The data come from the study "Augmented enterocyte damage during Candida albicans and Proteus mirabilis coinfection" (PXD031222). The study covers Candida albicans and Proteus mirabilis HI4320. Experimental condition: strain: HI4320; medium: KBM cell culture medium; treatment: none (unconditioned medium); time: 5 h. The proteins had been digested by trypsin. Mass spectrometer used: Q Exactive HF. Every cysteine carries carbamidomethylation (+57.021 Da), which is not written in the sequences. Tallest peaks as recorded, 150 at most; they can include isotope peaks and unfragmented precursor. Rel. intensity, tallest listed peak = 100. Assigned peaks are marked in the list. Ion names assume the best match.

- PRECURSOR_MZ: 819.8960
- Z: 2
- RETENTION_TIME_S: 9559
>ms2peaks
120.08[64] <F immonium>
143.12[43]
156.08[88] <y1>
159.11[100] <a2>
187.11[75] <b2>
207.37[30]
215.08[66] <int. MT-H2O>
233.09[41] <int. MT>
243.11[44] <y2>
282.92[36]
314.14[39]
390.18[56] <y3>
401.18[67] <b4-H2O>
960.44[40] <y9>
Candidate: SVMTLFSGPTDIFSH 0.90
Modified residues: none | Formula: C74H111N17O23S | Explained intensity: 81% | Cleavages seen: 5 of 14 | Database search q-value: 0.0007 | Protein match: Stringent starvation protein A (sspA, B4EXM1) | Location: 9-23 | Species: Proteus mirabilis | Measured neutral mass: 1637.777 Da